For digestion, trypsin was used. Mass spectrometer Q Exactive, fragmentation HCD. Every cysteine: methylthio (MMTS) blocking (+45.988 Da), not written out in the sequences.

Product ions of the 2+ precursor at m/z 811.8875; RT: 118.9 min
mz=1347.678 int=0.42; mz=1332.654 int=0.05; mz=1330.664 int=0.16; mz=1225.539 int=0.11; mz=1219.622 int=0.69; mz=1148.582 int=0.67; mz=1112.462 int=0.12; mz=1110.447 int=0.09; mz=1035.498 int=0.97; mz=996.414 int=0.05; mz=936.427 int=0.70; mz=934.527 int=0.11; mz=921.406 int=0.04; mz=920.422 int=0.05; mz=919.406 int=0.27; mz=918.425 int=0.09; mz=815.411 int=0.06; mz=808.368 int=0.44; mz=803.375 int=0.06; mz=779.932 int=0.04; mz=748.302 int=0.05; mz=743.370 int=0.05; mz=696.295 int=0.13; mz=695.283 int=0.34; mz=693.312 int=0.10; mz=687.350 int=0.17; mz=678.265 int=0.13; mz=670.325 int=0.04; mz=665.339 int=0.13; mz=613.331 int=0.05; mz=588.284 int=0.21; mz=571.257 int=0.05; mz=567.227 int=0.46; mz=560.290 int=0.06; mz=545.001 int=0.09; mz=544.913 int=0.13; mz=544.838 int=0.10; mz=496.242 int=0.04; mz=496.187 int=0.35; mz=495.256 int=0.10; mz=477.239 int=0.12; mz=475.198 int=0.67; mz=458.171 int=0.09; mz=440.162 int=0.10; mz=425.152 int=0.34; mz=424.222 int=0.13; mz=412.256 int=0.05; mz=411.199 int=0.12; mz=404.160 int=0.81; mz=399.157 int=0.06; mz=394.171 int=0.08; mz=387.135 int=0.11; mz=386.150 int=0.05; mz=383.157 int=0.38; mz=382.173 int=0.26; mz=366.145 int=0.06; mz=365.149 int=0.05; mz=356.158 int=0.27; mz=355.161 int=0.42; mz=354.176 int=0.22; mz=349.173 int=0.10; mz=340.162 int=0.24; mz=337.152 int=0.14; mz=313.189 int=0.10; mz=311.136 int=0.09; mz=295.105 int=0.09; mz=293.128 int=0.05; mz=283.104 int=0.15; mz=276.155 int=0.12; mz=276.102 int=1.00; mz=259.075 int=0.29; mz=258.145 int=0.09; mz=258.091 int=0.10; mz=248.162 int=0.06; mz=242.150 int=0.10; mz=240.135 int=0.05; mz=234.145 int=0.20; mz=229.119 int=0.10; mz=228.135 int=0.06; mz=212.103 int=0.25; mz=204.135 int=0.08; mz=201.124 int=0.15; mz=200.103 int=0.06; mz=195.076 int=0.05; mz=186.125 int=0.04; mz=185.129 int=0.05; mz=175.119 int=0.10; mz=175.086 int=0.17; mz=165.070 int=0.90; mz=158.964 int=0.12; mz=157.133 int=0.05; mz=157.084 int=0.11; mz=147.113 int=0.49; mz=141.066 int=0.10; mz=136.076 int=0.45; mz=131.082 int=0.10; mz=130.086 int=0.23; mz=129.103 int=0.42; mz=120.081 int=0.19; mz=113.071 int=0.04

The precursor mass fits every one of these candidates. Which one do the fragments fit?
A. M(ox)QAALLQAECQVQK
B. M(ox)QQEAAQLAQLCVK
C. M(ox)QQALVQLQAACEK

C.

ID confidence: almost certain, 99%
Peak identities:
147.113,y1 +K
276.155,y2 +E
425.152,y3 +C
496.187,y4 +A
567.227,y5 +A
695.283,y6 +Q
808.368,y7 +L
936.427,y8 +Q
1035.498,y9 +V
1148.582,y10 +L
1219.622,y11 +A
1347.678,y12 +Q
276.102,b2 +M(ox)Q
404.160,b3 +Q
475.198,b4 +A
588.284,b5 +L
687.350,b6 +V
815.411,b7 +Q
129.103,y1-H2O
130.086,y1-NH3
258.145,y2-H2O
678.265,y6-NH3
918.425,y8-H2O
919.406,y8-NH3
1330.664,y12-NH3
665.339,y12-H2O(2+)
212.103,b2-CH4SO
258.091,b2-H2O
259.075,b2-NH3
340.162,b3-CH4SO
386.150,b3-H2O
387.135,b3-NH3
411.199,b4-CH4SO
458.171,b4-NH3
571.257,b5-NH3
670.325,b6-NH3
560.290,a5
803.375,p-NH3(2+)
157.133,int(AL-CO)
185.129,int(AL)
200.103,int(QA)
228.135,int(VQ)
242.150,int(QL)
313.189,int(QAL)
412.256,int(QALV)